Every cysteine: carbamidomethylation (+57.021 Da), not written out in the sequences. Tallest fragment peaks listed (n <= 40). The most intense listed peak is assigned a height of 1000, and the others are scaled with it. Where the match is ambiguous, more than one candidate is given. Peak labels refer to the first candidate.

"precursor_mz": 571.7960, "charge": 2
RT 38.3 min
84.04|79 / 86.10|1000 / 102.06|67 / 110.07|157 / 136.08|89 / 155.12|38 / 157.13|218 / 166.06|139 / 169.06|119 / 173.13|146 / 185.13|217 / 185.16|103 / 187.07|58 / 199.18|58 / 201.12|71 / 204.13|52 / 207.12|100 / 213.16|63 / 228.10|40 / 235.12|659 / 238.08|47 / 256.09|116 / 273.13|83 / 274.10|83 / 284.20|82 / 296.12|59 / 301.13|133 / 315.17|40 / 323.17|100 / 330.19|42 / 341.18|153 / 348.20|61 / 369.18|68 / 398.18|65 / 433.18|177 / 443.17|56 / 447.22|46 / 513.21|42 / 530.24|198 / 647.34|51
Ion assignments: 84.04 is imm. E-18, 86.10 is imm. L/I, 102.06 is a1, 110.07 is imm. H, 136.08 is imm. Y, 169.06 is b2-18, 173.13 is int(SL-28), 187.07 is b2, 201.12 is int(SL), 207.12 is int(PH-28), 235.12 is int(PH), 256.09 is b3-18, 273.13 is int(HY-28), 274.10 is b3, 296.12 is y2, 301.13 is int(HY), 348.20 is int(LPH), 369.18 is b4-18, 398.18 is int(PHY), 433.18 is y3, 513.21 is y4-17, 530.24 is y4
ID: EGSLLLPHYN [50%]; else EGSILLPHYN [50%]
The sequence fits with Ile and with Leu.
Measured neutral mass: 1141.577 Da

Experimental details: The protease here was trypsin. Precursors were fragmented using HCD.